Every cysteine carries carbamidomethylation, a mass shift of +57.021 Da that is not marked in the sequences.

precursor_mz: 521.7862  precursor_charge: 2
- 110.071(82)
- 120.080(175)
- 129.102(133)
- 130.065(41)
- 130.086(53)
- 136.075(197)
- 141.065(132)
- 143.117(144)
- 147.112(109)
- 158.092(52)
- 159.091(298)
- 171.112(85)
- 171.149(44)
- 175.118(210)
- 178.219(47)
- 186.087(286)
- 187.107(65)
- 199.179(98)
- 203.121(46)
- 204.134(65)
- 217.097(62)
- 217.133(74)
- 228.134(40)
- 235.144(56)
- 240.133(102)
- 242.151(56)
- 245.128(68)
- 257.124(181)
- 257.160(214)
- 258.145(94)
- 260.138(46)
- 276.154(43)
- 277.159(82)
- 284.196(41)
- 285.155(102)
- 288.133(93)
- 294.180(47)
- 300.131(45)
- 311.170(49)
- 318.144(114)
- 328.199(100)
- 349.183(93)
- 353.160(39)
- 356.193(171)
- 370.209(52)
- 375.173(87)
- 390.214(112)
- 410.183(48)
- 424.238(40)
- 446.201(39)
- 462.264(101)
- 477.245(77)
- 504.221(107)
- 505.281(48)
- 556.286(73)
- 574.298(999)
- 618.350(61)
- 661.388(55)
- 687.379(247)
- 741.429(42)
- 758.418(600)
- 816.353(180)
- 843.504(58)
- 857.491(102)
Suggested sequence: GGAVAIPSWGK (99%)
PTMs: none
Elemental formula: C48H75N13O13
Theoretical neutral mass: 1041.5607 Da
Precursor mass error: -2.8 ppm
Explained intensity: 56%
Bonds covered: 8 of 10
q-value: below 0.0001
Protein: Lanosterol synthase (LSS, P48449)
Location: 184-194
Taxon: Homo sapiens
Measured neutral mass: 1041.558 Da
Order not fixed by the main ion series: G1-A3
Peak labels: 129.102 [y1-H2O] | 130.086 [y1-NH3] | 143.117 [AV-CO internal] | 147.112 [y1] | 158.092 [a3] | 159.091 [W immonium] | 171.112 [AV internal] | 186.087 [b3] | 187.107 [y2-NH3] | 204.134 [y2] | 228.134 [GAV internal] | 242.151 [AVA internal] | 257.160 [a4] | 284.196 [VAI internal] | 285.155 [b4] | 328.199 [a5] | 356.193 [b5] | 390.214 [y3] | 477.245 [y4] | 556.286 [y5-H2O] | 574.298 [y5] | 687.379 [y6] | 758.418 [y7] | 857.491 [y8]

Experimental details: The sample comes from Homo sapiens. Sample conditions: material: retinal pigment epithelium, organelle-enriched fraction; clinical group: early AMD (Minnesota Grading System stage 2). Digest: trypsin. The spectra were recorded on Orbitrap Fusion Lumos.